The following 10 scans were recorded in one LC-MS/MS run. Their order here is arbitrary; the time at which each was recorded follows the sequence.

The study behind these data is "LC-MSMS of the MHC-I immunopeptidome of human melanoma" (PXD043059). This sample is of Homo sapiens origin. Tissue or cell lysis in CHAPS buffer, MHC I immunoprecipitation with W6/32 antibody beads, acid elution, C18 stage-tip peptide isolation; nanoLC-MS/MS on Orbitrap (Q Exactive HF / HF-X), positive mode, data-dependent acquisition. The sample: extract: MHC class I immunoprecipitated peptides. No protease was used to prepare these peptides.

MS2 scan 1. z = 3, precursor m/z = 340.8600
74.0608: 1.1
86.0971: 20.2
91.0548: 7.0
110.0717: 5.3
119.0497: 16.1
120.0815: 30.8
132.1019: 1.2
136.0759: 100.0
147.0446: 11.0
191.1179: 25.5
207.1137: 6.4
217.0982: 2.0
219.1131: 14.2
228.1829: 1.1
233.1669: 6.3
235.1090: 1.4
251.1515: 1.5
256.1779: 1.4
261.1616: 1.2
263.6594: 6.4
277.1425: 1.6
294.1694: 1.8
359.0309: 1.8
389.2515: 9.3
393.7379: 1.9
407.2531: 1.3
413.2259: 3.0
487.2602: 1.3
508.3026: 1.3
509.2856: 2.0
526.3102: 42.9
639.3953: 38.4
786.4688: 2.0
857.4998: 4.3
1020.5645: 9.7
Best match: YAFLHRTL - 0.99
Labelled peaks: 74.0608 immonium T; 86.0971 immonium L/I; 110.0717 immonium H; 120.0815 immonium F; 132.1019 y1; 136.0759 immonium Y; 191.1179 int AF-CO; 207.1137 a2; 217.0982 b2-H2O; 219.1131 int AF; 233.1669 int FL-CO; 235.1090 b2; 251.1515 int LH; 261.1616 int FL; 263.6594 y4(2+); 294.1694 int HR; 389.2515 y3; 393.7379 y6(2+); 407.2531 int LHR; 508.3026 y4-H2O; 509.2856 y4-NH3; 526.3102 y4; 639.3953 y5; 786.4688 y6; 857.4998 y7; 1020.5645 parent
RT (min): 58.0

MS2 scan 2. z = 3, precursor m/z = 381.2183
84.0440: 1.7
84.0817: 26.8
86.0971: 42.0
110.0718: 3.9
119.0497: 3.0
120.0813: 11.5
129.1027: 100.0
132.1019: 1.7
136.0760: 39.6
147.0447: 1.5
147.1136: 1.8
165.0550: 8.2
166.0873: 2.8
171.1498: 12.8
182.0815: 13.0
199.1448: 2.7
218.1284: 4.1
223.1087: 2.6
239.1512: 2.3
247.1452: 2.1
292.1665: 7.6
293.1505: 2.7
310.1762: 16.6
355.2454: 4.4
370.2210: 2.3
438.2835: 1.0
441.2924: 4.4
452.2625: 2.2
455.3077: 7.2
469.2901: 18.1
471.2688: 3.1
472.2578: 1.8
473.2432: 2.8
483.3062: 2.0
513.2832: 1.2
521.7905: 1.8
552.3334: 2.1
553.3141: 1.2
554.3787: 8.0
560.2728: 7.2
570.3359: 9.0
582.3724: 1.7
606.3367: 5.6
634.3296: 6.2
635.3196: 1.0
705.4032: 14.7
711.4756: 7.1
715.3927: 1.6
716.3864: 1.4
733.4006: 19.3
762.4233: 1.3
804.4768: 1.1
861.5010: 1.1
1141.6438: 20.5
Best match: VVRNISYKY - 0.99
Labelled peaks: 84.0817 immonium K-NH3; 86.0971 immonium L/I; 136.0760 immonium Y; 171.1498 a2; 182.0815 y1; 199.1448 b2; 292.1665 y2-H2O; 293.1505 y2-NH3; 310.1762 y2; 355.2454 b3; 370.2210 int VRN; 441.2924 a4; 452.2625 b4-NH3; 469.2901 b4; 471.2688 int RNIS; 472.2578 y7(2+); 473.2432 y3; 483.3062 int VRNI; 513.2832 y8-NH3(2+); 521.7905 y8(2+); 554.3787 a5; 560.2728 y4; 582.3724 b5; 1141.6438 parent
RT (min): 42.3

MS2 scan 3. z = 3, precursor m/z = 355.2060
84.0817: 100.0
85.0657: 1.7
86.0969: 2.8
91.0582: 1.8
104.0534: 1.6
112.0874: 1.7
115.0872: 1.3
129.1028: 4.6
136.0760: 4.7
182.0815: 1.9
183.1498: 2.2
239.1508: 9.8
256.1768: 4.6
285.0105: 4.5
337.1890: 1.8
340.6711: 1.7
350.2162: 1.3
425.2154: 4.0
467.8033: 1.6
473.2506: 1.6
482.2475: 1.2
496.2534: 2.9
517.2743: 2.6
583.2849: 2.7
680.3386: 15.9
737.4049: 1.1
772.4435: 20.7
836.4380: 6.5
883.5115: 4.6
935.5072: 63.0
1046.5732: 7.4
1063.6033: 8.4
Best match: KVRPSASRY - 0.99
Labelled peaks: 84.0817 immonium K-NH3; 112.0874 immonium R-NH3; 136.0760 immonium Y; 182.0815 y1; 340.6711 y6(2+); 425.2154 y3; 496.2534 y4; 583.2849 y5; 680.3386 y6; 836.4380 y7; 935.5072 y8; 1063.6033 parent
RT (min): 16.5

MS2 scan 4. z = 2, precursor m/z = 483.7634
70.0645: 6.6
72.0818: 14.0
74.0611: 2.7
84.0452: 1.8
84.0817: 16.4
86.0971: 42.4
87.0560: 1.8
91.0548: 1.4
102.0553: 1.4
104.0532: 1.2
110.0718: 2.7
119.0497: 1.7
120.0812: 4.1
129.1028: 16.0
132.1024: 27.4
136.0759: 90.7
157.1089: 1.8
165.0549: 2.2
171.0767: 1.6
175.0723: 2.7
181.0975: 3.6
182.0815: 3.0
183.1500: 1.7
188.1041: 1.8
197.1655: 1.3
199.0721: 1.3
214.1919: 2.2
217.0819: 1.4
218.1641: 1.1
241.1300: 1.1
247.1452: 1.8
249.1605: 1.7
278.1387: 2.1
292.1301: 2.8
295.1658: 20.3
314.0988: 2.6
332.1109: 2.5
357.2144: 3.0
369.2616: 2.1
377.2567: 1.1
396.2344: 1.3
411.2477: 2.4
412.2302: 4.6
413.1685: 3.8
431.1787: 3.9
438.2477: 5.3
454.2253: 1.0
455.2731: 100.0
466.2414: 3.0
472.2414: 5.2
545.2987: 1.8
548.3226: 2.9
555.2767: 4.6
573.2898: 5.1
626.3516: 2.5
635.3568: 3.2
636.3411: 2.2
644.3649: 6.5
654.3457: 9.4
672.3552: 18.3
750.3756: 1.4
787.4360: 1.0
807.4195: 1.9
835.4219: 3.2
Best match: KLDDTVYL - 0.99
Labelled peaks: 72.0818 immonium V; 74.0611 immonium T; 84.0817 immonium K-NH3; 86.0971 immonium L/I; 132.1024 y1; 136.0759 immonium Y; 199.0721 int DT-H2O; 214.1919 a2; 217.0819 int DT; 295.1658 y2; 314.0988 int DDT-H2O; 332.1109 int DDT; 357.2144 b3; 431.1787 int DDTV; 472.2414 b4; 555.2767 b5-H2O; 573.2898 b5; 644.3649 a6; 654.3457 b6-H2O; 672.3552 b6; 835.4219 b7
RT (min): 66.3

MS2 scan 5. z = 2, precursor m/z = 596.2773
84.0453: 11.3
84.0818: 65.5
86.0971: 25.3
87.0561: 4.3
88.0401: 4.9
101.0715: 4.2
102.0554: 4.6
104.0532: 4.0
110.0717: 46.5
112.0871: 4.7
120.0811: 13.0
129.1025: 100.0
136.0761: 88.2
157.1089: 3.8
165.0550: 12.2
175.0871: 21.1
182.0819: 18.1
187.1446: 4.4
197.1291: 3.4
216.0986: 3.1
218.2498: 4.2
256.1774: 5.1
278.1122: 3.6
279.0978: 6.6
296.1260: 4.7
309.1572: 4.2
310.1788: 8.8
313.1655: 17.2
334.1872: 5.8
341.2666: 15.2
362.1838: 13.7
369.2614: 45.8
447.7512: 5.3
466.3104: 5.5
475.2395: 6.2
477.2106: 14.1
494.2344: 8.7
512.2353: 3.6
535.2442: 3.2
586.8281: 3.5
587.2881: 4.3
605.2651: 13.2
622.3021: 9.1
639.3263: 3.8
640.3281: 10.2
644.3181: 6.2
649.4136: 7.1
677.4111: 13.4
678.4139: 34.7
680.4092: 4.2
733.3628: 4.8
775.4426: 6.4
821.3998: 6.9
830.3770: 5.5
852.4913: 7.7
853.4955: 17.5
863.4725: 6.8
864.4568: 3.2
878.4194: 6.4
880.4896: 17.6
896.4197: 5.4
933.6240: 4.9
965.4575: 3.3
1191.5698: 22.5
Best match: (pyro)-QIHDQKYNY - 0.99
Labelled peaks: 84.0453 a1; 84.0818 immonium K-NH3; 86.0971 immonium L/I; 87.0561 immonium N; 88.0401 immonium D; 101.0715 immonium Q; 110.0717 immonium H; 136.0761 immonium Y; 182.0819 y1; 197.1291 a2; 278.1122 y2-H2O; 279.0978 y2-NH3; 296.1260 y2; 334.1872 a3; 362.1838 b3; 477.2106 b4; 494.2344 int IHDQ; 587.2881 y4; 605.2651 b5; 733.3628 b6; 830.3770 y6; 878.4194 b7-H2O; 896.4197 b7
RT (min): 45.0

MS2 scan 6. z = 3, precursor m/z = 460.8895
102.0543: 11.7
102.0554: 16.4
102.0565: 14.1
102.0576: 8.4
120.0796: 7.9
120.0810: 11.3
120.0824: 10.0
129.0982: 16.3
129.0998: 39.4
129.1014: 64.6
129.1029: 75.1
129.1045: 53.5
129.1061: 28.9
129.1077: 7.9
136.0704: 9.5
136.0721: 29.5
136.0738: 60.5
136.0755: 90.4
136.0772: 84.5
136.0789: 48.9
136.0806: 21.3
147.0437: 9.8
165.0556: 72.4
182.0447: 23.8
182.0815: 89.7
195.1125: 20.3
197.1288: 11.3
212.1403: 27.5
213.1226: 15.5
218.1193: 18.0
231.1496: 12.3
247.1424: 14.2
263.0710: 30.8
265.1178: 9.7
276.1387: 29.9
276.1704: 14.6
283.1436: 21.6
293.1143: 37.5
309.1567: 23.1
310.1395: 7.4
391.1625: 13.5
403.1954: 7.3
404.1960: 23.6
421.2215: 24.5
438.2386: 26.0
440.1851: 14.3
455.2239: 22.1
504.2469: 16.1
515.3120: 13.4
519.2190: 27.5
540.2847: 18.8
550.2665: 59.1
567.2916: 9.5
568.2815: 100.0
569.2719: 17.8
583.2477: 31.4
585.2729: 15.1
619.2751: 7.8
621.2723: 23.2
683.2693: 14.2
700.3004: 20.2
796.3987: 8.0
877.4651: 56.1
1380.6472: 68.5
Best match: KFYEIDM(ox)KQY - 0.99
Labelled peaks: 102.0554 immonium E; 120.0810 immonium F; 136.0755 immonium Y; 182.0815 y1; 276.1704 b2; 293.1143 y2-NH3; 310.1395 y2; 404.1960 int M(ox)KQ; 421.2215 b3-H2O; 438.2386 y3; 440.1851 int FYE; 540.2847 a4; 550.2665 b4-H2O; 568.2815 b4; 585.2729 y4; 683.2693 y5-NH3; 700.3004 y5; 796.3987 b6
RT (min): 51.9

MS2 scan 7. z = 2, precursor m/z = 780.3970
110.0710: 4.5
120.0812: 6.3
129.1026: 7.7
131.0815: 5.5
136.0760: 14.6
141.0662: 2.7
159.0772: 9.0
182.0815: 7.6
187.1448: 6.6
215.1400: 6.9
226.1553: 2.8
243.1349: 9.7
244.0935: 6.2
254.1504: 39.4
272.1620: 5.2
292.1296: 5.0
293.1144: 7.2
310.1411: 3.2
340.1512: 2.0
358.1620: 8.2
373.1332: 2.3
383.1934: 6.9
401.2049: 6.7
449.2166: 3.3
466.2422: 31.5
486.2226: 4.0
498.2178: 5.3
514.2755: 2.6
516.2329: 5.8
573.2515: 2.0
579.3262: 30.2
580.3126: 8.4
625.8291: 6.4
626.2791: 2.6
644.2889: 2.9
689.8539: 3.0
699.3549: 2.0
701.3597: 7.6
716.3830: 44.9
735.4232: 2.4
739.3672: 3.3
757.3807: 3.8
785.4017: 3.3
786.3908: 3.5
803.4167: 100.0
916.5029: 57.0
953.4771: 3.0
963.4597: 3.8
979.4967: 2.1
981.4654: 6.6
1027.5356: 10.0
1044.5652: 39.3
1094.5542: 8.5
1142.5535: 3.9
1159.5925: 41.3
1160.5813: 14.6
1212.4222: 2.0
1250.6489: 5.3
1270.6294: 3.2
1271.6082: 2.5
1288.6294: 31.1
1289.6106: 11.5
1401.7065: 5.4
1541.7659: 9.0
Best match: GTLEDQLSHLRQY - 0.99
Labelled peaks: 110.0710 immonium H; 131.0815 a2; 136.0760 immonium Y; 141.0662 b2-H2O; 159.0772 b2; 182.0815 y1; 187.1448 int TL-CO; 215.1400 int TL; 243.1349 int LE; 244.0935 int DQ; 254.1504 b3-H2O; 272.1620 b3; 292.1296 y2-H2O; 293.1144 y2-NH3; 310.1411 y2; 340.1512 int LED-H2O; 358.1620 int LED; 373.1332 int EDQ; 383.1934 b4-H2O; 401.2049 b4; 449.2166 y3-NH3; 466.2422 y3; 486.2226 int LEDQ; 498.2178 b5-H2O; 514.2755 y8-NH3(2+); 516.2329 b5; 579.3262 y4; 625.8291 b11(2+); 626.2791 b6-H2O; 644.2889 b6; 689.8539 b12(2+); 699.3549 y5-NH3; 701.3597 y11(2+); 716.3830 y5; 739.3672 b7-H2O; 757.3807 b7; 785.4017 y6-H2O; 786.3908 y6-NH3; 803.4167 y6; 916.5029 y7; 953.4771 a9; 963.4597 b9-H2O; 981.4654 b9; 1027.5356 y8-NH3; 1044.5652 y8; 1094.5542 b10; 1142.5535 y9-NH3; 1159.5925 y9; 1250.6489 b11; 1270.6294 y10-H2O; 1271.6082 y10-NH3; 1288.6294 y10; 1401.7065 y11
RT (min): 73.6

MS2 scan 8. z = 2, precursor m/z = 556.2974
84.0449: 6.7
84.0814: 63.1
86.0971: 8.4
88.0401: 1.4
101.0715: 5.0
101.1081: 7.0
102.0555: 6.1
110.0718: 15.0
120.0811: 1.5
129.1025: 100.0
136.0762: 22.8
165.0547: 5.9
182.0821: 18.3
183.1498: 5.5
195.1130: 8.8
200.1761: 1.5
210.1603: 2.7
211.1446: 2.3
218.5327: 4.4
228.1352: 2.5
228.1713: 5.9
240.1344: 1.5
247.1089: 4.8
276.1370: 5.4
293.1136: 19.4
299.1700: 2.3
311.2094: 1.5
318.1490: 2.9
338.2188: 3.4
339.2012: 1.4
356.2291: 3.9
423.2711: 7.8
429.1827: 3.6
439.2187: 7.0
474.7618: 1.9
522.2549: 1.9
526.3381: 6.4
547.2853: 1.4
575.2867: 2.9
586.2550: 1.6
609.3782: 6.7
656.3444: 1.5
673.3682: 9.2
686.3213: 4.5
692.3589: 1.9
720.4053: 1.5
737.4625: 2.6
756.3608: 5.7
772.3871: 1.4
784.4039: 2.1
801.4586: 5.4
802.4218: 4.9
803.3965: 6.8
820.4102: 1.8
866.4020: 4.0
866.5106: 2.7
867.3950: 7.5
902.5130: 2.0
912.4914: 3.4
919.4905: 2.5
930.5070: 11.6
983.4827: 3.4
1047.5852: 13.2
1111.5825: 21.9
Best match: KVQGLM(ox)KEY - 0.99
Labelled peaks: 84.0449 immonium E-H2O; 84.0814 immonium K-NH3; 86.0971 immonium L/I; 101.0715 immonium Q; 101.1081 a1; 102.0555 immonium E; 136.0762 immonium Y; 182.0821 y1; 200.1761 a2; 210.1603 b2-H2O; 211.1446 b2-NH3; 228.1713 b2; 293.1136 y2-H2O; 299.1700 int QGL; 318.1490 int GLM(ox); 338.2188 b3-H2O; 339.2012 b3-NH3; 356.2291 b3; 439.2187 y3; 522.2549 y4-CH4SO; 526.3381 b5; 547.2853 parent-H2O(2+); 586.2550 y4; 656.3444 b6-NH3; 673.3682 b6; 692.3589 y6-CH4SO; 737.4625 b7-CH4SO; 756.3608 y6; 801.4586 b7; 866.4020 y7-H2O; 866.5106 b8-CH4SO; 867.3950 y7-NH3; 902.5130 a8; 912.4914 b8-H2O; 919.4905 y8-CH4SO; 930.5070 b8; 983.4827 y8; 1111.5825 parent
RT (min): 32.0

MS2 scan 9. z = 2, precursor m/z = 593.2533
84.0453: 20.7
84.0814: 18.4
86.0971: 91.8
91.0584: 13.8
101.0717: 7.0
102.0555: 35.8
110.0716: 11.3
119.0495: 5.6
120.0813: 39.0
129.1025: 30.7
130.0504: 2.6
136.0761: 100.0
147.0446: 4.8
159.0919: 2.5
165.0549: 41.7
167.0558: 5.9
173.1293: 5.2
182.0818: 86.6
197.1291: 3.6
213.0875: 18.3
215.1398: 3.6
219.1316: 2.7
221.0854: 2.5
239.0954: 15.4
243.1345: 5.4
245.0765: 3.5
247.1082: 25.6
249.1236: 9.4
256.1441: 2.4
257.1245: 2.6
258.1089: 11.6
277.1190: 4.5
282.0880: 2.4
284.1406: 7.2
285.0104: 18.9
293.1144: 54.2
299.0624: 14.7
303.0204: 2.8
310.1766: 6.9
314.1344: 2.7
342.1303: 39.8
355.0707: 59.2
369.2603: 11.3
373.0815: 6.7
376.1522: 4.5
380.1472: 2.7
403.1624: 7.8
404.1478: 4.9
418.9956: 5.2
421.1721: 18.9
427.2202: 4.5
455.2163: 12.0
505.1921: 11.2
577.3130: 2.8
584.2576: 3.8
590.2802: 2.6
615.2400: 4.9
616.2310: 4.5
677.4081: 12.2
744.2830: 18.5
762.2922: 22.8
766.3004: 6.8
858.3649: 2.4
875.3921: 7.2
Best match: QEYPDEIEY - 0.99
Labelled peaks: 84.0453 immonium E-H2O; 86.0971 immonium L/I; 101.0717 a1; 102.0555 immonium E; 136.0761 immonium Y; 182.0818 y1; 213.0875 int PD; 215.1398 int EI-CO; 243.1345 int EI; 245.0765 int DE; 258.1089 b2; 293.1144 y2-H2O; 342.1303 int PDE; 376.1522 int YPD; 403.1624 b3-H2O; 404.1478 b3-NH3; 421.1721 b3; 455.2163 int PDEI; 505.1921 int EYPD; 584.2576 int PDEIE; 615.2400 b5-H2O; 616.2310 b5-NH3; 744.2830 b6-H2O; 762.2922 b6
RT (min): 66.8

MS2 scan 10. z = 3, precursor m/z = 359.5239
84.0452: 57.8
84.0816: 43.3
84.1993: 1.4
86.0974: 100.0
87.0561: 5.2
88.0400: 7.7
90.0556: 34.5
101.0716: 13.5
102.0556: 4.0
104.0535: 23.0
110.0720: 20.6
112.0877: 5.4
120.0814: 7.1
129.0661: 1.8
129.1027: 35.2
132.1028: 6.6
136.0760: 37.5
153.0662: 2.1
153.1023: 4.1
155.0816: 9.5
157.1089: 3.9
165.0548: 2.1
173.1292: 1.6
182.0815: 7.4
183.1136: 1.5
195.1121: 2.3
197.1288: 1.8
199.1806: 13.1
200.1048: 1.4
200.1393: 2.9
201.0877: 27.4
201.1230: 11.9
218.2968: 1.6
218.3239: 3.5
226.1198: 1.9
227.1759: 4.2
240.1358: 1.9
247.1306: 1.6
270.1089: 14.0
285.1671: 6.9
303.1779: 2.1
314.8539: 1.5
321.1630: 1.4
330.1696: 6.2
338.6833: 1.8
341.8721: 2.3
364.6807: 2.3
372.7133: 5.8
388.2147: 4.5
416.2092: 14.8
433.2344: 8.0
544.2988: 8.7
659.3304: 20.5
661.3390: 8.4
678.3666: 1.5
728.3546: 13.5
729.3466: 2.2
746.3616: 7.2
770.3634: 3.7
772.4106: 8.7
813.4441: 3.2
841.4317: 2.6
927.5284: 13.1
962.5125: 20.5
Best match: RQMKDISQA - 0.99
Labelled peaks: 84.0452 immonium Q-NH3; 84.0816 immonium K-NH3; 86.0974 immonium L/I; 88.0400 immonium D; 90.0556 y1; 101.0716 immonium Q; 104.0535 immonium M; 112.0877 immonium R-NH3; 200.1048 y2-H2O; 201.0877 y2-NH3; 285.1671 b2; 321.1630 b5-H2O(2+); 330.1696 b5(2+); 388.2147 a3; 416.2092 b3; 544.2988 b4; 659.3304 b5; 661.3390 y6; 772.4106 b6; 841.4317 b7-H2O
RT (min): 24.2